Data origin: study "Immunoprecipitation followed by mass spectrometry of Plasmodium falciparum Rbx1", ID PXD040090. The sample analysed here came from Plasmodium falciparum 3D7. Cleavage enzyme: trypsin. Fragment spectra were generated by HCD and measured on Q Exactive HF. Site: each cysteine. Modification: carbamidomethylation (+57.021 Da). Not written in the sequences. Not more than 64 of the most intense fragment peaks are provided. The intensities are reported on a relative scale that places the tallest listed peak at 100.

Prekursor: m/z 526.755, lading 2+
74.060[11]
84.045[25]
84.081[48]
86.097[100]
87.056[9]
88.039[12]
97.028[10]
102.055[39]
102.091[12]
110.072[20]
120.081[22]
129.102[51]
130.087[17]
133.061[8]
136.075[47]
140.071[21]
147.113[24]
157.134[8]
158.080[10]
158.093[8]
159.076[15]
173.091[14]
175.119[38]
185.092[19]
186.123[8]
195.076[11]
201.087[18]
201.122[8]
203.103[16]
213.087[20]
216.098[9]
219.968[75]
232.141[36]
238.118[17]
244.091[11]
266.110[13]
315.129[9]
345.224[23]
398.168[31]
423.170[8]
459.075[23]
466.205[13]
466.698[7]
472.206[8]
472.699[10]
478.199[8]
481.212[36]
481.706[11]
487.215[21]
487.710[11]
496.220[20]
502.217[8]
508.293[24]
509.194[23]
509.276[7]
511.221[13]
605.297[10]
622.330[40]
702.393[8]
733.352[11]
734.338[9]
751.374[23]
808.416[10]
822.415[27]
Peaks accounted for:
175.119: y1 +R
232.141: y2 +G
345.224: y3 +L
508.293: y4 +Y
622.330: y5 +N
751.374: y6 +E
822.415: y7 +A
158.093: y1-NH3
213.087: b2-H2O
102.055: a1
203.103: a2
315.129: int(AEN)
74.060: T immonium
84.045: E-H2O immonium
86.097: L/I immonium
87.056: N immonium
136.075: Y immonium
First choice: ETAENYLGR (very high)
Calculated monoisotopic mass: 1051.4934 Da | Bond coverage: 7 of 8 | Source protein: Heat shock protein 70 (PF3D7_1134000, Q8II24) | Precursor neutral mass: 1051.495 Da